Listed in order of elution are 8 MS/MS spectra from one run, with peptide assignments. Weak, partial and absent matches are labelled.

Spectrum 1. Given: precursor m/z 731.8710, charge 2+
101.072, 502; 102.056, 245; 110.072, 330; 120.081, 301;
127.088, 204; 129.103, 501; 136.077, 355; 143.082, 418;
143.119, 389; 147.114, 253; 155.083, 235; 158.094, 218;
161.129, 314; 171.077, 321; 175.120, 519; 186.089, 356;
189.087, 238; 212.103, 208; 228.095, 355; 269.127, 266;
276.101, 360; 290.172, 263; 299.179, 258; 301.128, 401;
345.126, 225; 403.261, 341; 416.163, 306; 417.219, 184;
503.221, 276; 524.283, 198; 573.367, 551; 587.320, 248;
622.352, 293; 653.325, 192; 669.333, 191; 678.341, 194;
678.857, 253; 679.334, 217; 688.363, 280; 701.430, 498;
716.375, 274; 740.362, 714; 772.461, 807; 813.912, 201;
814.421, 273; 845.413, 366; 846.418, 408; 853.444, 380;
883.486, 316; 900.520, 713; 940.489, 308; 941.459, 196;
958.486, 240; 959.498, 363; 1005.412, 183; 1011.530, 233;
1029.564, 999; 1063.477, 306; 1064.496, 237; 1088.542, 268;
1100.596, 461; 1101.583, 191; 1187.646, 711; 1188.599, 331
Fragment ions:
mz,ion
147.114,y1 +K
290.172,y2 +E[+14.0157]
403.261,y3 +L
573.367,y5 +GL
701.430,y6 +Q
772.461,y7 +A
900.520,y8 +Q
1029.564,y9 +E
1100.596,y10 +A
1187.646,y11 +S
276.101,b3 +AGM[+15.9949]
129.103,y1-18
883.486,y8-17
1011.530,y9-18
212.103,b3-64
345.126,b4-18
416.163,b5-18
101.072,a2
102.056,Imm-E
Top candidate: AGM[+15.9949]SAEQAQGLLE[+14.0157]K
Match confidence: fair
Not ruled out: AGM[+15.9949]SAEQAQGLLEK[+14.0157] - speculative

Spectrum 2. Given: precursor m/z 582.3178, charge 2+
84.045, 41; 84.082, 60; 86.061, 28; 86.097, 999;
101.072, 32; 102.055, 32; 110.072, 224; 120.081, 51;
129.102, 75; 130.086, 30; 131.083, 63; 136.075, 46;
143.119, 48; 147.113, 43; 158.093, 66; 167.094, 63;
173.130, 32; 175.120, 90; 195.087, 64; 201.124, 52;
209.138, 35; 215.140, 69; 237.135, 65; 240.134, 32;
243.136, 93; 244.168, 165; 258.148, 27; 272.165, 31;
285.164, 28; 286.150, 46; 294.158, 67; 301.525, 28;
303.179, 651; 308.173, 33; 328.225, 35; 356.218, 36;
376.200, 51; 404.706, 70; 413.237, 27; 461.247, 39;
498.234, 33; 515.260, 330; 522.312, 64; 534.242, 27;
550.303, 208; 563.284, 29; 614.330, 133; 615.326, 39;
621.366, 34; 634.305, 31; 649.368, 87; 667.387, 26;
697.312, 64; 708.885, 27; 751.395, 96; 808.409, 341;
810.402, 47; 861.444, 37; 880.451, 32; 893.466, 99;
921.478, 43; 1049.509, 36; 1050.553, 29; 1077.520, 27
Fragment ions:
mz,ion
175.120,y1 +R
303.179,y2 +Q
515.260,y4 +PD
614.330,y5 +V
751.395,y6 +H
376.200,y6^2
808.409,y7 +G
404.706,y7^2
921.478,y8 +I
461.247,y8^2
243.136,b2 +[+27.9949]-TL
356.218,b3 +I
413.237,b4 +G
550.303,b5 +H
649.368,b6 +V
861.444,b8 +PD
158.093,y1-17
286.150,y2-17
498.234,y4-17
102.055,a1
215.140,a2
328.225,a3
167.094,int(GH-28)
195.087,int(GH)
209.138,int(HV-28)
237.135,int(HV)
294.158,int(GHV)
308.173,int(IGH)
84.045,Imm-Q-17
86.097,Imm-L/I
101.072,Imm-Q
110.072,Imm-H
Top candidate: [+27.9949]-TLIGHVPDQR
Match confidence: good

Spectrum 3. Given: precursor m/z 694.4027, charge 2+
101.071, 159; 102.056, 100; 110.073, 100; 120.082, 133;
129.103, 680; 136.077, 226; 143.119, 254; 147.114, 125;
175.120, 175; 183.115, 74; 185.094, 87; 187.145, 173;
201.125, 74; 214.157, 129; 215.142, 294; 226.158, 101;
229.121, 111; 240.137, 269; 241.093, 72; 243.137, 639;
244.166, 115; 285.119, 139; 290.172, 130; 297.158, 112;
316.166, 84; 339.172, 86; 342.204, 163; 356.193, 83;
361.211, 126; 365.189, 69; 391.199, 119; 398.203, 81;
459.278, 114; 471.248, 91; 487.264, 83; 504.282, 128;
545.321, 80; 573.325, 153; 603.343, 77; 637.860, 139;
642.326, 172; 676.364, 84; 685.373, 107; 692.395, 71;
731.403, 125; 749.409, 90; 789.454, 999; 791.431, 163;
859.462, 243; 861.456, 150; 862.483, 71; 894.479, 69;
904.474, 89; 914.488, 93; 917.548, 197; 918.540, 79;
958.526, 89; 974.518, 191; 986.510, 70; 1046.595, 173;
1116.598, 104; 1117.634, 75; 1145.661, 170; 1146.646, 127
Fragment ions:
mz,ion
290.172,y2 +K[+14.0157]E
361.211,y3 +A
692.395,y6 +FAI
789.454,y7 +P
917.548,y8 +K
459.278,y8^2
1046.595,y9 +E
1145.661,y10 +V
637.860,y11^2 +E
243.137,b2 +IE
342.204,b3 +V
471.248,b4 +E
215.142,a2
316.166,int(PFA)
102.056,Imm-E
120.082,Imm-F
Top candidate: IEVEKPFAIAK[+14.0157]E
Match confidence: fair
Not ruled out: IEVEKPFAIAKE[+14.0157] - speculative

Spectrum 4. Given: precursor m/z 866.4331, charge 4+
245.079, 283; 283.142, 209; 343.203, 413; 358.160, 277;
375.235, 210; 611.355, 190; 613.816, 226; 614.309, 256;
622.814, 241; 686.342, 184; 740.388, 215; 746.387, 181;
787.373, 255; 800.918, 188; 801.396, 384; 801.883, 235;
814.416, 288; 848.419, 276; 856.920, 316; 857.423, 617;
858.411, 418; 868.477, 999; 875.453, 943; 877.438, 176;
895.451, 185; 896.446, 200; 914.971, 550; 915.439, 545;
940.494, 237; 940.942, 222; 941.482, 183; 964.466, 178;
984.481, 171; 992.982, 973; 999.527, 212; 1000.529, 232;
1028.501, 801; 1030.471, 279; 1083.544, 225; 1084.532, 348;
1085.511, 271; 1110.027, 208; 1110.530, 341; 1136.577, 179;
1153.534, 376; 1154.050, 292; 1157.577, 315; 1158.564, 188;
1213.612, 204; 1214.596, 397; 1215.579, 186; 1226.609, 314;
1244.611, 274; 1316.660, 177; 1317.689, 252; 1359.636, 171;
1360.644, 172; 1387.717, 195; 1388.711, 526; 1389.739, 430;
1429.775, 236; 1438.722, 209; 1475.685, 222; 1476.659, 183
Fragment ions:
mz,ion
375.235,y3 +SLR
611.355,y5 +HV
868.477,y7 +QE
1214.596,y10 +SQM
964.466,y16^2
992.982,y17^2 +G
1028.501,y18^2 +A
1110.027,y19^2 +Y
1153.534,y20^2 +S
245.079,b2 +DE
358.160,b3 +L
875.453,b7
1157.577,b10 +PGQ
1244.611,b11 +S
622.814,b11^2
1110.530,y9-17
984.481,y17-17^2
857.423,b7-18
858.411,b7-17
1226.609,b11-18
613.816,b11-18^2
614.309,b11-17^2
Top candidate: DELVK[+14.0157]FEPGQSYAGVVQYSHSQMQEHVSLR
Match confidence: speculative
Not ruled out: DELVKFE[+14.0157]PGQSYAGVVQYSHSQMQEHVSLR - speculative

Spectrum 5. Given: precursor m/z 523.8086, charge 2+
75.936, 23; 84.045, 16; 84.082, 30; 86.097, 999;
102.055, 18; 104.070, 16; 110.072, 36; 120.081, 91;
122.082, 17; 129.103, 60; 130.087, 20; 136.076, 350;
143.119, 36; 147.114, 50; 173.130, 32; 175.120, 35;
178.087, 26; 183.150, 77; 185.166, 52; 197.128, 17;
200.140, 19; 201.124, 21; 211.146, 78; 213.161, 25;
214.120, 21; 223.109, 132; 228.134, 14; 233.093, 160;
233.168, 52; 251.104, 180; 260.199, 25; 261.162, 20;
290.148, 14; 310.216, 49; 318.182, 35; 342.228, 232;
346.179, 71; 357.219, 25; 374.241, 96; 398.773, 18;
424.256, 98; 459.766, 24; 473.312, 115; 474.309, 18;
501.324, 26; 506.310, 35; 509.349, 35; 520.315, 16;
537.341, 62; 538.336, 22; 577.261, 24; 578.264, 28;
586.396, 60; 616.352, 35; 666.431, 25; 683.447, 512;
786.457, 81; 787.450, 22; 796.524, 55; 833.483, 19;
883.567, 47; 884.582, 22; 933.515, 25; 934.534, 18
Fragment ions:
mz,ion
175.120,y1 +R
501.324,y4 +IK[+27.9949]G
616.352,y5 +D
786.457,y7 +GL
933.515,y8 +F
261.162,b2 +IF
318.182,b3 +G
233.168,a2
86.097,Imm-L/I
120.081,Imm-F
Top candidate: IFGLDIK[+27.9949]GR
Match confidence: tentative

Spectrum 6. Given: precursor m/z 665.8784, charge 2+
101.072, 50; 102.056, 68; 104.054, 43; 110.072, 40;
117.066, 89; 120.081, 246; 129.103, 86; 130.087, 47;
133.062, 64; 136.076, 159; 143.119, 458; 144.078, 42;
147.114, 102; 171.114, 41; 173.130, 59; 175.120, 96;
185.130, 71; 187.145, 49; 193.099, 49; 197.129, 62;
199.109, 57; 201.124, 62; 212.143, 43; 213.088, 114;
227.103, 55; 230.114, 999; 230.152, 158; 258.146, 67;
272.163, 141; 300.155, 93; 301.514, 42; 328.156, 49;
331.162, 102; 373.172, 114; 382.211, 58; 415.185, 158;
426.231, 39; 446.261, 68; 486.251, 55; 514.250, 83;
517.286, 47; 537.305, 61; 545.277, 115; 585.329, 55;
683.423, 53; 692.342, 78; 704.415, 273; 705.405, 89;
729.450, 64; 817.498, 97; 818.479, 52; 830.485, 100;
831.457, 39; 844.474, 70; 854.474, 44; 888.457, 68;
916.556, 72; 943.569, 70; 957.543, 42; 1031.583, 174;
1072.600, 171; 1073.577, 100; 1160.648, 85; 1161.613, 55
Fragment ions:
mz,ion
175.120,y1 +R
704.415,y6
817.498,y7 +L
916.556,y8 +V
1031.583,y9 +D
1160.648,y10 +E
171.114,b1 +[+57.0215]-L
300.155,b2 +E
415.185,b3 +D
514.250,b4 +V
143.119,a1
272.163,a2
102.056,Imm-E
120.081,Imm-F
Top candidate: [+57.0215]-LEDVLPLAFTR
Match confidence: good

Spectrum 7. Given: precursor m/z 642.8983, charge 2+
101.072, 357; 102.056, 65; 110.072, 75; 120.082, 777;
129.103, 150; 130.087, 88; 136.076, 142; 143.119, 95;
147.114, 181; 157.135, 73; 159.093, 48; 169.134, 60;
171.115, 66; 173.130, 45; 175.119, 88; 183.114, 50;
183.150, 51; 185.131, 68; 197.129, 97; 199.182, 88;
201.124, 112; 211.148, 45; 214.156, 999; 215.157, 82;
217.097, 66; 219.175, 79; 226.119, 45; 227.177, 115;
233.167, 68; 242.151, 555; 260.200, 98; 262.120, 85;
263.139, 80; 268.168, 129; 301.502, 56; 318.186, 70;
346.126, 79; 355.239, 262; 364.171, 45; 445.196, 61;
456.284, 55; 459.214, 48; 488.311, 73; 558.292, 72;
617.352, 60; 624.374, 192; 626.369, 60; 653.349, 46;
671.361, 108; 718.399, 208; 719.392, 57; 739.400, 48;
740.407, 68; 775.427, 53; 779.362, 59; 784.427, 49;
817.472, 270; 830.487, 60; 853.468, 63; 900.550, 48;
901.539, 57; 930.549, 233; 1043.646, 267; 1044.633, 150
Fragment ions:
mz,ion
147.114,y1 +K
260.200,y2 +L
488.311,y4 +DI
617.352,y5 +E
718.399,y6 +T
817.472,y7 +V
930.549,y8 +L
1043.646,y9 +L
242.151,b2 +[+57.0215]-AL
355.239,b3 +L
129.103,y1-18
130.087,y1-17
101.072,a1
214.156,a2
173.130,int(VT-28)
183.114,int(VT-18)
199.182,int(LL-28)
201.124,int(VT)
227.177,int(LL)
346.126,int(TED)
445.196,int(VTED)
459.214,int(TEDI)
102.056,Imm-E
Top candidate: [+57.0215]-ALLLVTEDILK
Match confidence: fair

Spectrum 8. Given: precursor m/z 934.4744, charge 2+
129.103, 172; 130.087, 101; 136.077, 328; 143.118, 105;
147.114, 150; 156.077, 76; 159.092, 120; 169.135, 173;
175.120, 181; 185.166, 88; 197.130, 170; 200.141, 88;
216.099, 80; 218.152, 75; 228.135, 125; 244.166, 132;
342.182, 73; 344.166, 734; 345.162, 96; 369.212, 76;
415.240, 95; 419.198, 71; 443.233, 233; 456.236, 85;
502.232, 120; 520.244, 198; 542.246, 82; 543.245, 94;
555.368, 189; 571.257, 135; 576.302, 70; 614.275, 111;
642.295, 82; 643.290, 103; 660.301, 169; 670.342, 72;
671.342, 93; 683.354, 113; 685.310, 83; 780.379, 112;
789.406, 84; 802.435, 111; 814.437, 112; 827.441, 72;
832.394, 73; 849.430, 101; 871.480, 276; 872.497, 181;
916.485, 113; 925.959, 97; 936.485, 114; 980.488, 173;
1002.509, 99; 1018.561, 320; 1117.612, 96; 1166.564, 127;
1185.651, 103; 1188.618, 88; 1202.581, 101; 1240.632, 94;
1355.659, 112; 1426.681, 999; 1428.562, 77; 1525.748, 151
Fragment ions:
mz,ion
147.114,y1 +K
218.152,y2 +A
871.480,y9
1018.561,y10 +F
1117.612,y11 +V
419.198,b3 +[+27.9949]-LYN
520.244,b4 +T
129.103,y1-18
130.087,y1-17
200.141,y2-18
502.232,b4-18
925.959,precursor-17^2
136.077,Imm-Y
Top candidate: [+27.9949]-LYNTC[+57.0215]AVFGPDGTLLAK
Match confidence: tentative

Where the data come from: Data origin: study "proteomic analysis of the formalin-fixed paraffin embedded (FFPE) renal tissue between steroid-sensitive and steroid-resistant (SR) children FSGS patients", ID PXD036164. The sample was obtained from Homo sapiens. Sample details: material: kidney biopsy, formalin-fixed paraffin-embedded; clinical group: focal segmental glomerulosclerosis (children). Proteolysis was carried out with trypsin. Peptides were fragmented with HCD and the spectra were recorded on Q Exactive HF.